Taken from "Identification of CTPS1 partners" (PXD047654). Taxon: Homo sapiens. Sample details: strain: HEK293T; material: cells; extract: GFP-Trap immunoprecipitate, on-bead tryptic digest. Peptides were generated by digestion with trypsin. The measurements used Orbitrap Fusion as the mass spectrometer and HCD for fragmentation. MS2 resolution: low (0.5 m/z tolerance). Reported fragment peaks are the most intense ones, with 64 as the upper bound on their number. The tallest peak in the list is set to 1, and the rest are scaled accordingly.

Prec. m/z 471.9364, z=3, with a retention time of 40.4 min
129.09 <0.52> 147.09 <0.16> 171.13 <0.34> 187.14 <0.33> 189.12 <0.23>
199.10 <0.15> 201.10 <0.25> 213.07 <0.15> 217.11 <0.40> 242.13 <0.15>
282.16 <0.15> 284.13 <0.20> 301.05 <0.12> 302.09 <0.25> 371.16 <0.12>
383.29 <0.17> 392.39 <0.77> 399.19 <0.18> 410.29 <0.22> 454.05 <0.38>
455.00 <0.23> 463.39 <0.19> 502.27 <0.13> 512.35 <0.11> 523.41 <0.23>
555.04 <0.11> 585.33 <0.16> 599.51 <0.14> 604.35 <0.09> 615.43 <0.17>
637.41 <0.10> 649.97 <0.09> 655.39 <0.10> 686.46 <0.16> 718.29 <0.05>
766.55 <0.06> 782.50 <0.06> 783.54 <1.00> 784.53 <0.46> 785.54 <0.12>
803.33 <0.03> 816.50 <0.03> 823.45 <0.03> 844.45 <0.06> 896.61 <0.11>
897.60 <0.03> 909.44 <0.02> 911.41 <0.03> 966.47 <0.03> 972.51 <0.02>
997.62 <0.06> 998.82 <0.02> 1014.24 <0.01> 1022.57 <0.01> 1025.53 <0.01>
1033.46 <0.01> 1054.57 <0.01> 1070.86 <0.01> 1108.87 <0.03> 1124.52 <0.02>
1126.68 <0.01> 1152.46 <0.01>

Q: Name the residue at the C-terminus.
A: Residue: lysine (K).

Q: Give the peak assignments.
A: 129.09 is y1-H2O+; 147.09 is y1+; 189.12 is a2+; 199.10 is b2-H2O+; 217.11 is b2+; 392.39 is y7++; 399.19 is b4-H2O+; 502.27 is y4+; 555.04 is y10-H2O++; 599.51 is y11++; 615.43 is y5+; 686.46 is y6+; 766.55 is y7-NH3+; 783.54 is y7+; 784.53 is y7+ iso1; 896.61 is y8+; 897.60 is y8+ iso1; 997.62 is y9+; 1126.68 is y10+

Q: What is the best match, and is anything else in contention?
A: TDAETLPALKINK
Estimated confidence: 99%

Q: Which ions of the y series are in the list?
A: y1, y4, y5, y6, y7, y8, y9, y10 and y11.

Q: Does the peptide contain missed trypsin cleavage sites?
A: 1 (after K10).

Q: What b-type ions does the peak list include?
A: b2.